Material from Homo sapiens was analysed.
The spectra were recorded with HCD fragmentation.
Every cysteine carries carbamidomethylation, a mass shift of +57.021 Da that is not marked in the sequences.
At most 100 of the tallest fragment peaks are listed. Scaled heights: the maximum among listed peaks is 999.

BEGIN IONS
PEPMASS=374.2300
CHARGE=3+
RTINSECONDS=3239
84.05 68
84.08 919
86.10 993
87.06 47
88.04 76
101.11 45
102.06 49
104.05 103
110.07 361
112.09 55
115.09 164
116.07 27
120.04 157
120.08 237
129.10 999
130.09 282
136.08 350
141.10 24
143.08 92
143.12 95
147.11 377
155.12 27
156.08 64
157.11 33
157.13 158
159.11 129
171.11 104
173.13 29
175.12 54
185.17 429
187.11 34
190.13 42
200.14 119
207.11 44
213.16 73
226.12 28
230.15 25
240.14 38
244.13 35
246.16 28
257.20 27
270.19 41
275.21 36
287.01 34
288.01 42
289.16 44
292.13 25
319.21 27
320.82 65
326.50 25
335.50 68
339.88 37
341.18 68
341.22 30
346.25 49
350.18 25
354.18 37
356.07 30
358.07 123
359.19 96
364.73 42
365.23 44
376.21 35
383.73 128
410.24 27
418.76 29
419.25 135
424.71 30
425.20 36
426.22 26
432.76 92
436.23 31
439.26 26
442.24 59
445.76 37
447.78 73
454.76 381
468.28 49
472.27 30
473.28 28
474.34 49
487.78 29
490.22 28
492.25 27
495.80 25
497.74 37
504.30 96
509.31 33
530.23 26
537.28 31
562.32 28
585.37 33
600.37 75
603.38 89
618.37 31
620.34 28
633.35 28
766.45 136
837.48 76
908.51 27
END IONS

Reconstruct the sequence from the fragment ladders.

The precursor, m/z 374.2300 with charge state 3+, has neutral mass 1119.668 Da.

y series read C-terminus first; origin at water plus a proton (19.018):
y1 147.11: +128.09 = K
y2 275.21: +128.10 = K
y3 346.25: +71.04 = A
y4 474.34: +128.09 = K
y5 603.38: +129.04 = E
y6 766.45: +163.07 = Y
y7 837.48: +71.03 = A
Taking the last y ion from MH+ leaves 283.20 = a gap (residues unknown)

Reading, N- to C-terminus: [283.20 Da]AYEKAKK (unresolved stretches are given as masses).

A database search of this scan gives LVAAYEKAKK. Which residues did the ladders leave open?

- LVA: calculated 283.190, observed 283.20
Total: 1119.665 Da calculated, 1119.668 Da from the precursor.

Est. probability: 99%
Explained peaks:
mz,ion
84.05,E-H2O immonium
84.08,K-NH3 immonium
86.10,L/I immonium
101.11,K immonium
102.06,E immonium
129.10,y1-H2O+
130.09,y1-NH3+
136.08,Y immonium
147.11,y1+
185.17,a2+
213.16,b2+
257.20,y2-H2O+
275.21,y2+
346.25,y3+
383.73,y6++
410.24,y7-H2O++
419.25,y7++
445.76,y8-H2O++
454.76,y8++
474.34,y4+
492.25,internal AYEK
504.30,y9++
585.37,y5-H2O+
603.38,y5+
766.45,y6+
837.48,y7+